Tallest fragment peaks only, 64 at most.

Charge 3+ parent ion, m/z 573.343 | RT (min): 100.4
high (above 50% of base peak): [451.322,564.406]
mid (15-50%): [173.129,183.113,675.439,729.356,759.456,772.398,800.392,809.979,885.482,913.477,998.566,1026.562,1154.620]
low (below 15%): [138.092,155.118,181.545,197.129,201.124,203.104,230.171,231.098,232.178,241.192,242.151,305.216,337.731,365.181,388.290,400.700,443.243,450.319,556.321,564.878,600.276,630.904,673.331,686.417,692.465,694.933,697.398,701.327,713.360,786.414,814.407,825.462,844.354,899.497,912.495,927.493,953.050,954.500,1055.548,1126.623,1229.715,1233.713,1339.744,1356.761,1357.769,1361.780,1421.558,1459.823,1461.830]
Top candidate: VTEQDRAILQLK(+304.21)
How sure: 0.99
Mods: a TMTpro tag on K12 | Matched intensity: 71% | Bonds covered: 10 of 11 | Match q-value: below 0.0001 | Stretches of unproven order: D5-R6
Ions assigned:
y(1)+: 451.322
y(2)+: 564.406
b(8)+: 913.477
a(8)+: 885.482
b(7)+: 800.392
a(9)+: 998.566
a(2)+: 173.129
b(9)+: 1026.562
y(10)++: 759.456
y(11)++: 809.979
b(6)+: 729.356
b(2)-H2O+: 183.113
a(7)+: 772.398
y(3)-NH3+: 675.439
b(10)+: 1154.620
b(2)+: 201.124
y(9)++: 694.933
whole tag: 305.216
y(3)+: 692.465
y(8)++: 630.904
int(LQ): 242.151
y(9)-NH3++: 686.417
a(10)+: 1126.623
b(7)++: 400.700
b(6)++: 365.181
int(TE): 231.098
int(TE-CO): 203.104
y(7)-NH3++: 564.878

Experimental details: The origin of the sample is Mus musculus. Sample details: strain: Ts65Dn x B6C3F1 offspring; material: cerebral cortex synaptic fraction; extract: Triton-insoluble synaptic fraction. Digestion: trypsin. Measured on Orbitrap Fusion.